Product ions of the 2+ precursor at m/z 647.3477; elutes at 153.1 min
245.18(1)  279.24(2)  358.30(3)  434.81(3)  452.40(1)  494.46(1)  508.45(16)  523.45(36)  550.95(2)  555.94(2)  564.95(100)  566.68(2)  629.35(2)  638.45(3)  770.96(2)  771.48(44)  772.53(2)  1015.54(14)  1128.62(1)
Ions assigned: {"279.24": "y2", "523.45": "y4", "452.40": "b1", "771.48": "b4", "1015.54": "b6", "508.45": "b6^2", "1128.62": "b7", "638.45": "prec-H2O^2", "772.53": "b4 13C"}
Ranking:
- [TMTpro]-FSTMPFLF: secure
PTMs: a TMTpro tag on the N-terminus
Elemental formula: C58[13C]7H93N9[15N]2O14S
Share of listed intensity explained: 50%
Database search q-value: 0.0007
Protein match: Collagen alpha-1(IV) chain (Col4a1, P02463)
Taxon: Mus musculus
Neutral mass: 1292.681 Da
Residues whose order the peaks leave open: S2-M4, P5-F6

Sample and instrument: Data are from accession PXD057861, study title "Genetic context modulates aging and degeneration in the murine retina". The sample analysed here came from Mus musculus. Half retinas extracted in methanol:acetonitrile:water, protein pellets resolubilized, reduced, alkylated, trypsin digested, C18 cleaned, TMTpro 16-plex labelled with pooled carrier; nanoLC 180 min on Orbitrap Eclipse with FAIMS, SPS MS3 real-time search, positive mode. Recorded for this sample: material: retina; mixed conditions: nine mouse strains at 4, 12 and 18 months, both sexes, plus pooled carrier channel. Cleaved with trypsin. Acquisition details: instrument Orbitrap Eclipse, fragmentation CID. Fragment m/z values are accurate only to about 0.5.